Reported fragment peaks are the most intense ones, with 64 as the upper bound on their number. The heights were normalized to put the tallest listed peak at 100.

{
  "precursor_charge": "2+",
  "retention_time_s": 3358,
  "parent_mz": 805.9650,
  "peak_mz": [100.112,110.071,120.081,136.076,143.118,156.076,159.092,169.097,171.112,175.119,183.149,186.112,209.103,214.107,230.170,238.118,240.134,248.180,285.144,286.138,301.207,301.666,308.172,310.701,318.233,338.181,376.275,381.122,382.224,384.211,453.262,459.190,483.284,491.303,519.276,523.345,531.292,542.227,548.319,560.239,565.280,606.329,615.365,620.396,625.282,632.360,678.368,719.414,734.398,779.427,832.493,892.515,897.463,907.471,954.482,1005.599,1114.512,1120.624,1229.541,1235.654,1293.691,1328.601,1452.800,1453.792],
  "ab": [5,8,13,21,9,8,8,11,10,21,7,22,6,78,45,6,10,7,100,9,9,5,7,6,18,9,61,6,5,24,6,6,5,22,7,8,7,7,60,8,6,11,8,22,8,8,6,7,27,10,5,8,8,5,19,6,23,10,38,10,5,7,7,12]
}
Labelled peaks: 376.28 = y1, 491.30 = y2, 606.33 = y3, 719.41 = y4, 832.49 = y5, 301.21 = b1, 519.28 = b2, 632.36 = b3, 779.43 = b4, 892.52 = b5, 1005.60 = b6, 1120.62 = b7, 1235.65 = b8, 1293.69 = y8-NH3, 120.08 = imm F, 159.09 = imm W, 230.17 = whole tag
Peptide call: [TMT6plex]-AW[Dioxidation]LFLIDDK[TMT6plex]
ID confidence: 90%
PTMs: a TMT 6/10/11-plex tag on the N-terminus, dioxidation on W2 and a TMT 6/10/11-plex tag on K9
Chemical formula: C71[13C]8H121N13[15N]2O20
Mass error: +2.1 ppm
Bonds covered: 8 of 8
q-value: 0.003
Species: Oceanidesulfovibrio marinus
Measured neutral mass: 1609.915 Da
Order not shown by the fragments: none

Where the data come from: Organism of origin: Oceanidesulfovibrio marinus. Experimental condition: run type: fraction series; strain: CS1; material: cells. Proteins were subjected to digestion with trypsin. Acquisition: HCD on Q Exactive Plus.